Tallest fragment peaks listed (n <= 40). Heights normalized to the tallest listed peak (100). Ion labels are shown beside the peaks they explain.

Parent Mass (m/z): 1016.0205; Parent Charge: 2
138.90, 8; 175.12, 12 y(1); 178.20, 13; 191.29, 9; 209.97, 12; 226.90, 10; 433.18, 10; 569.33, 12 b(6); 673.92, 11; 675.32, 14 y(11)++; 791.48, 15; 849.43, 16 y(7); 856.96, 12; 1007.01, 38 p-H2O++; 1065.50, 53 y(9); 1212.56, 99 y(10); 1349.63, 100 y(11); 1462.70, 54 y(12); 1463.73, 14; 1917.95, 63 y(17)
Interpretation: LPTGTVLHFSEGTEQMKR
Conf.: 90%
Also possible: n/a
Explained intensity: 80%
Backbone bonds with an ion: 7 of 17
Organism: Trichoplusia ni
Measured neutral mass: 2030.026 Da
Stretches of unproven order: P2-V6, S10-E11, G12-K17

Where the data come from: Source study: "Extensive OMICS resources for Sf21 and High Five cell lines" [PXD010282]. The study's record names Spodoptera frugiperda and Trichoplusia ni. Sample conditions: strain: High Five; material: cells; extract: tryptic peptides, high pH reversed-phase prefractionated; method: MaxQuant Andromeda peak list, HCD FTMS. The digesting enzyme was trypsin. Peaks come from MaxQuant's processed lists, in which most multiply charged fragments are given as 1+.